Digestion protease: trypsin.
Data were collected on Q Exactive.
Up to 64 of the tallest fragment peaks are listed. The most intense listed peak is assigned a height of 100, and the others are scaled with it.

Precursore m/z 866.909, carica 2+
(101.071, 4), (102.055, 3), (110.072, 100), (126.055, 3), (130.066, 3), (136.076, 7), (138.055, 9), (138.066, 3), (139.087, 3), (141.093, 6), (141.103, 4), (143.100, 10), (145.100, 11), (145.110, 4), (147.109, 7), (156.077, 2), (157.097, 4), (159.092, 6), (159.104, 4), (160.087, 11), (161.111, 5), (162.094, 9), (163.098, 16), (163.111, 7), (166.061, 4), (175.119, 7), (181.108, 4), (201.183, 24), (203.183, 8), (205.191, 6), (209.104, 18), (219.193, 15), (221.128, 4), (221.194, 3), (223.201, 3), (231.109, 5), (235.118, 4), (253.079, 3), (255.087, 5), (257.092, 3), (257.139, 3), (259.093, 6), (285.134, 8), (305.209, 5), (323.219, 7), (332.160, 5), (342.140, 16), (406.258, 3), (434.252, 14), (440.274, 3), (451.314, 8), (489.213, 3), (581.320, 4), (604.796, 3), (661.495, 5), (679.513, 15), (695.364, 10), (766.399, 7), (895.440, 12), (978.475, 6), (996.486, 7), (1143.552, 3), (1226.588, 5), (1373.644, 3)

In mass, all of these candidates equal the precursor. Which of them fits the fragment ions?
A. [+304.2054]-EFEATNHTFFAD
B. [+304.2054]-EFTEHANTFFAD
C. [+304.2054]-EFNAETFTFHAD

Option C.

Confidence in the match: 0.99
Assigned peaks: y3 = 342.140; b1 = 434.252; b2 = 581.320; b3 = 695.364; b4 = 766.399; b5 = 895.440; b6 = 996.486; b7 = 1143.552; b6-H2O = 978.475; b8-H2O = 1226.588; b9-H2O = 1373.644; a1 = 406.258; Imm-E = 102.055; Imm-H = 110.072; whole tag = 305.209